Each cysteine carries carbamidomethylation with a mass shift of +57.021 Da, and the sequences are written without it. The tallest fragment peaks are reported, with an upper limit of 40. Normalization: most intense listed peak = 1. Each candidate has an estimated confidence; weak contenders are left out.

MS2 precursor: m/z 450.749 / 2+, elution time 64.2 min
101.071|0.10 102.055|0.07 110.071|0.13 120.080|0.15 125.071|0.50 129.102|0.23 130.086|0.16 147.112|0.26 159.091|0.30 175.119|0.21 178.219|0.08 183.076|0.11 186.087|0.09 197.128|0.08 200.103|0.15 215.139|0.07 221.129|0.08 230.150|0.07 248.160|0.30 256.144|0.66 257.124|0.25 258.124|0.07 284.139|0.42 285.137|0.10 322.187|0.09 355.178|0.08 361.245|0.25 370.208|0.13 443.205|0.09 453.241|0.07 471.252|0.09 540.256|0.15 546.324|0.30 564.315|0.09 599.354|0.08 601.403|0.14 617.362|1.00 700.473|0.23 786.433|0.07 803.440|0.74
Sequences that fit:
1. PWAGQLTK: confident, 99%
PTMs: none
Theoretical neutral mass: 899.4865 Da
Explained intensity: 71%
Cleavages seen: 6 of 7
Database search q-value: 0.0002
Protein match: Pre-B-cell leukemia transcription factor-interacting protein 1 (PBXIP1, Q96AQ6)
Protein positions: 627-634
Specificity: one end was not made by the enzyme
Fragment annotation: immonium Q = 101.07, y1-H2O = 129.10, y1-NH3 = 130.09, y1 = 147.11, immonium W = 159.09, internal-GQ = 186.09, internal-LT-H2O = 197.13, internal-LT = 215.14, y2-H2O = 230.15, y2 = 248.16, a2 = 256.14, internal-AGQ = 257.12, internal-WA = 258.12, b2 = 284.14, b3 = 355.18, y3 = 361.25, internal-AGQL = 370.21, internal-WAGQ = 443.21, b5 = 540.26, y5 = 546.32, y6-H2O = 599.35, y6 = 617.36, y7 = 803.44

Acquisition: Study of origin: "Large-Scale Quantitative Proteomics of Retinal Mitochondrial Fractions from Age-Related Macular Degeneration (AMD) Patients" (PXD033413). The specimen is from Homo sapiens. Recorded for this sample: material: retinal pigment epithelium, organelle-enriched fraction; clinical group: early AMD (Minnesota Grading System stage 2). For digestion, trypsin was used. These spectra were measured on Orbitrap Fusion Lumos.